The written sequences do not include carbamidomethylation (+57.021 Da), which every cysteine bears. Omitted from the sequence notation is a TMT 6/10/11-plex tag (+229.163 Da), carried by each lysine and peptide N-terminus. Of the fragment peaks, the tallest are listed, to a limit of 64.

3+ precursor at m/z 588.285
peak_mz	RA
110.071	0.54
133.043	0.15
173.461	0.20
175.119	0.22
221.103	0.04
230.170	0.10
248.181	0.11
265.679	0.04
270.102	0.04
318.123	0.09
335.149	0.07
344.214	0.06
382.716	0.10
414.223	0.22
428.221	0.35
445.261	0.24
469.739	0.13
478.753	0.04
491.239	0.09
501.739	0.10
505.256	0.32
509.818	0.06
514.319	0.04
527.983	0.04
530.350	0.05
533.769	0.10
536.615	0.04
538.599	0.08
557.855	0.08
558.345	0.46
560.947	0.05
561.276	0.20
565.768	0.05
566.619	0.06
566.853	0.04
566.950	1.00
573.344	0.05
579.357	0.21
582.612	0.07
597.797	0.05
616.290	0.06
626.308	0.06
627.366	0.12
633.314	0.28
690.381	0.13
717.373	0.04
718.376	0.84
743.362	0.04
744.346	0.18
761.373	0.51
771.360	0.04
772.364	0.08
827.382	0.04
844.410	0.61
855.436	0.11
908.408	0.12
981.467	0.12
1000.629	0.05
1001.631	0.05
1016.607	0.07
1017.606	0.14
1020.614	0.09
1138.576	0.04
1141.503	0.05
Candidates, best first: {"NTICHM[Oxidation]QQGICR": "99%"}
Mods: oxidation on M6 | Order not fixed by the main ion series: G9-I10
Assigned peaks: 566.950 = prec-CH4SO+++, 718.376 = b4, 844.410 = y7-CH4SO, 110.071 = imm. H, 761.373 = y6, 558.345 = b3, 428.221 = b5++, 505.256 = y4, 633.314 = y5, 445.261 = b2, 175.119 = y1, 744.346 = y6-NH3, 133.043 = imm. C(cam), 690.381 = a4, 981.467 = y8-CH4SO, 908.408 = y7, 855.436 = b5, 230.170 = cleaved tag, 501.739 = b6++, 318.123 = y2-NH3, 335.149 = y2, 582.612 = prec-NH3+++, 344.214 = b1, 616.290 = y5-NH3, 530.350 = a3, 565.768 = b7++, 1141.503 = y9-CH4SO

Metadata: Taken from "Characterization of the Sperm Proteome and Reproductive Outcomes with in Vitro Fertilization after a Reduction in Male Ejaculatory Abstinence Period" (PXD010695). Biological source: Homo sapiens. The digesting enzyme was trypsin. Fragmentation was carried out by HCD, with Orbitrap Fusion as the instrument.